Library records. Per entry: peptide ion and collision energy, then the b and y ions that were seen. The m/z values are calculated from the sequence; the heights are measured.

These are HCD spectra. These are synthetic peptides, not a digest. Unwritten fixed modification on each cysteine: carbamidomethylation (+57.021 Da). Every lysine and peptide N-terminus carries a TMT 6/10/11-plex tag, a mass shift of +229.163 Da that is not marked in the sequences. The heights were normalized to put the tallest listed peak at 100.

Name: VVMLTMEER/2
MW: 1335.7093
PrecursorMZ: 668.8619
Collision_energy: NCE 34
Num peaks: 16
175.119 72 y(1)
304.162 100 y(2)
329.239 67 b(1)
428.307 41 b(2)
433.204 3 y(3)
559.348 33 b(3)
564.245 4 y(4)
665.292 10 y(5)
672.432 33 b(4)
773.479 34 b(5)
778.376 10 y(6)
904.520 11 b(6)
909.417 20 y(7)
1008.485 40 y(8)
1033.562 24 b(7)
1162.605 9 b(8)

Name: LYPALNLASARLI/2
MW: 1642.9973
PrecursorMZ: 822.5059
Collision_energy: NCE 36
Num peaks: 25
245.186 2 y(2)
343.254 100 b(1)
401.287 2 y(3)
472.324 3 y(4)
506.318 83 b(2)
559.356 4 y(5)
569.851 2 y(11)++
603.370 3 b(3)
630.393 8 y(6)
651.382 5 y(12)++
674.407 14 b(4)
700.417 23 b(11)++
743.477 8 y(7)
756.959 6 b(12)++
787.492 10 b(5)
857.520 11 y(8)
901.534 17 b(6)
970.604 7 y(9)
1014.619 7 b(7)
1041.641 6 y(10)
1085.656 5 b(8)
1138.694 75 y(11)
1172.688 2 b(9)
1243.725 2 b(10)
1301.758 27 y(12)

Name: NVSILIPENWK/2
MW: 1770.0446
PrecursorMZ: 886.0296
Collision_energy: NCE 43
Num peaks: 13
344.213 86 b(1)
376.276 42 y(1)
443.282 45 b(2)
530.314 100 b(3)
562.355 23 y(2)
643.398 75 b(4)
676.398 19 y(3)
756.482 62 b(5)
805.441 5 y(4)
869.566 11 b(6)
902.493 53 y(5)
1015.577 5 y(6)
1128.661 2 y(7)

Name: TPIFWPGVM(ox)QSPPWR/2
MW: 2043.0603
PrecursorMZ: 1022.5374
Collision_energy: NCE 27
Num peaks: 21
175.119 5 y(1)
331.218 100 b(1)
458.251 2 y(3)
541.355 19 b(3)
555.304 14 y(4)
585.790 4 y(10)++
642.336 4 y(5)
678.830 4 y(11)++
688.423 34 b(4)
752.364 1 y(12)++
857.432 19 y(14)++
874.502 48 b(5)
917.430 3 y(7)
1028.577 2 b(7)
1073.520 3 y(9)
1127.645 3 b(8)
1170.572 40 y(10)
1356.652 9 y(11)
1489.771 3 b(11)
1503.720 3 y(12)
1713.857 13 y(14)

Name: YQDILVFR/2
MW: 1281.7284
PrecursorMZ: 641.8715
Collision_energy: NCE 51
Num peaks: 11
175.119 33 y(1)
322.187 7 y(2)
393.234 15 b(1)
421.256 3 y(3)
521.292 12 b(2)
534.340 3 y(4)
636.319 100 b(3)
647.424 10 y(5)
749.403 11 b(4)
762.451 1 y(6)
862.487 2 b(5)

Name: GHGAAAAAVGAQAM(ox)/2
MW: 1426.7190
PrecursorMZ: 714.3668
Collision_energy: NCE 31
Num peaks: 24
166.053 26 y(1)
237.090 65 y(2)
365.149 19 y(3)
383.214 37 b(7)++
418.732 100 b(8)++
424.251 6 b(2)
436.186 7 y(4)
468.267 37 b(9)++
493.208 18 y(5)
496.777 85 b(10)++
532.296 35 b(11)++
552.309 6 b(4)
592.276 11 y(6)
596.325 36 b(12)++
623.346 13 b(5)
631.844 38 b(13)++
663.313 4 y(7)
694.383 18 b(6)
765.421 27 b(7)
836.458 57 b(8)
935.526 56 b(9)
992.547 21 b(10)
1063.585 30 b(11)
1191.643 16 b(12)

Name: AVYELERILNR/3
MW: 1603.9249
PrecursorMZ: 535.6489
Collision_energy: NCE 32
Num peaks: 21
175.119 34 y(1)
289.162 8 y(2)
301.207 9 b(1)
336.219 27 y(5)++
400.276 25 b(2)
400.741 3 y(6)++
402.246 19 y(3)
457.283 88 y(7)++
515.330 32 y(4)
521.804 3 y(8)++
545.808 33 b(7)++
563.339 32 b(3)
602.350 14 b(8)++
603.336 8 y(9)++
652.870 15 y(10)++
658.892 32 b(9)++
671.431 2 y(5)
692.382 100 b(4)
715.914 75 b(10)++
805.466 21 b(5)
934.508 14 b(6)

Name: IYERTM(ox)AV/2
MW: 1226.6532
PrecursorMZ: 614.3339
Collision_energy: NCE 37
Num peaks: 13
118.086 21 y(1)
189.123 57 y(2)
336.159 7 y(3)
343.254 100 b(1)
396.234 79 b(4)++
446.758 29 b(5)++
506.318 64 b(2)
520.276 29 b(6)++
555.794 21 b(7)++
593.308 21 y(5)
635.360 100 b(3)
722.350 14 y(6)
885.413 36 y(7)